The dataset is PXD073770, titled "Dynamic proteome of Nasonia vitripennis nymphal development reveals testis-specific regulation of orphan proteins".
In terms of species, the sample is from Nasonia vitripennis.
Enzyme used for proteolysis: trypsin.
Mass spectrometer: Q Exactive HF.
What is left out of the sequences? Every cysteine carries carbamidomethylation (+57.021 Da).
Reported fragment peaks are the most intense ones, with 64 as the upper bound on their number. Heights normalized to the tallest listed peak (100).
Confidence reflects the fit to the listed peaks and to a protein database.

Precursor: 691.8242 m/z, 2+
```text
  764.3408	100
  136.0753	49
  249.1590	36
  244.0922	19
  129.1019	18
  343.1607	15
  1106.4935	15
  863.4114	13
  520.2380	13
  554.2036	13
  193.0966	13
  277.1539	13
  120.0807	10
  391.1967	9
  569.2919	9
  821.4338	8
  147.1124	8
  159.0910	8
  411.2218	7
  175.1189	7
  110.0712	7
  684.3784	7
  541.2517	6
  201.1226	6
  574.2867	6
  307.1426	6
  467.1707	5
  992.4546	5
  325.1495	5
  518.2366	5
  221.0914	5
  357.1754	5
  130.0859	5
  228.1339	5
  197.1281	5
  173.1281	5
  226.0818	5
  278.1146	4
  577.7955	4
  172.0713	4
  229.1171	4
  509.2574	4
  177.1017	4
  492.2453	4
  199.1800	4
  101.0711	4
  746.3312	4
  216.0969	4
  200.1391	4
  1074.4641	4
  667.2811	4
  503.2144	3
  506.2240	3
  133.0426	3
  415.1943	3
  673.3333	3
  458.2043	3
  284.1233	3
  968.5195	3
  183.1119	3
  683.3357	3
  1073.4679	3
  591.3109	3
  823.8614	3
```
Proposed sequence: YLNEVPLSCCK [high]
Modified residues: only the fixed ones; Theoretical neutral mass: 1381.6370 Da; Precursor mass error: -2.3 ppm; Share of listed intensity explained: 72%; Cleavages seen: 8 of 10
Interpreted peaks: 129.1019 [y1-H2O], 130.0859 [y1-NH3], 133.0426 [C(cam) immonium], 136.0753 [Y immonium], 147.1124 [y1], 173.1281 [internal LS-CO], 183.1119 [internal LS-H2O], 197.1281 [internal VP], 200.1391 [internal LN-CO], 201.1226 [internal LS], 216.0969 [internal NE-CO], 226.0818 [internal NE-H2O], 228.1339 [internal LN], 229.1171 [internal EV], 244.0922 [internal NE], 249.1590 [a2], 277.1539 [b2], 307.1426 [y2], 325.1495 [internal NEV-H2O], 343.1607 [internal NEV], 357.1754 [internal LNE], 391.1967 [b3], 458.2043 [internal PLSC], 467.1707 [y3], 492.2453 [a4], 503.2144 [b4-NH3], 520.2380 [b4], 554.2036 [y4], 746.3312 [y6-H2O], 764.3408 [y6], 863.4114 [y7], 992.4546 [y8], 1106.4935 [y9]